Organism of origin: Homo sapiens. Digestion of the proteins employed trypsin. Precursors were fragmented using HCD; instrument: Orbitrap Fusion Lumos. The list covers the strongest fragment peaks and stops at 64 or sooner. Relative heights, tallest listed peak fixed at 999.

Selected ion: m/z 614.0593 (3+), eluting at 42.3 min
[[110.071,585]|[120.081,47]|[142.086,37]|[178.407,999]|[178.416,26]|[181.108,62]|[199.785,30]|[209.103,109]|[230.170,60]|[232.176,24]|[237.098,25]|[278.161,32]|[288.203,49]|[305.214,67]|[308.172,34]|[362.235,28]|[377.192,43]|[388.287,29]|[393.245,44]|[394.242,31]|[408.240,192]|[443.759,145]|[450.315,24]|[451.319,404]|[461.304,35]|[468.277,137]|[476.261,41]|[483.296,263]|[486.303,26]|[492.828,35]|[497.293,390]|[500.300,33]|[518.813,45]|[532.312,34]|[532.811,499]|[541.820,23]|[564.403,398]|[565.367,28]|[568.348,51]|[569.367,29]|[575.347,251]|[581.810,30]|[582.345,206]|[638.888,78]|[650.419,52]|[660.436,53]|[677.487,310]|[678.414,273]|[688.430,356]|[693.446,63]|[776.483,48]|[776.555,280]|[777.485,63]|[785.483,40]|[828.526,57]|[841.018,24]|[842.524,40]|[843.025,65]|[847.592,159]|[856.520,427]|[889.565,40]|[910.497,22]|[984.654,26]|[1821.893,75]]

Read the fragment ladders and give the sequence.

From precursor m/z 614.0593 and charge 3+, the neutral mass comes to 1839.156 Da.

y ladder, read from the C-terminal end, beginning with water plus a proton (19.018):
y1 451.319: +432.301 = K(+304.21)
y2 564.403: +113.084 = L/I
y3 677.487: +113.084 = L/I
y4 776.555: +99.068 = V
y5 847.592: +71.037 = A
y6 984.654: +137.062 = H
From the final y ion to the whole peptide (MH+): 855.51 = an open gap

b fragments, read from the N-terminus, starting with one proton (1.007):
b1 362.235: +361.228 = G with the terminal +304.21
b2 461.304: +99.069 = V
b3 575.347: +114.043 = N
b4 688.430: +113.083 = L/I
b5 785.483: +97.053 = P
b6 856.520: +71.037 = A

Matched to [+304.2071]-GVNLPAHAVIIK[+304.2071], 1839.159 Da calc. The steps do not tell L from I, so the letters chosen there are not shown by the ladders.

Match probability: 0.99
Peak assignments:
451.32 → y(1)
564.40 → y(2)
677.49 → y(3)
776.56 → y(4)
847.59 → y(5)
984.65 → y(6)
492.83 → y(6)++
362.24 → b(1)
461.30 → b(2)
575.35 → b(3)
688.43 → b(4)
785.48 → b(5)
856.52 → b(6)
497.29 → b(7)++
532.81 → b(8)++
582.35 → b(9)++
638.89 → b(10)++
660.44 → a(4)
828.53 → a(6)
181.11 → int AH-CO
209.10 → int AH
308.17 → int HAV
377.19 → int PAHA
476.26 → int PAHAV
110.07 → imm. H
305.21 → intact tag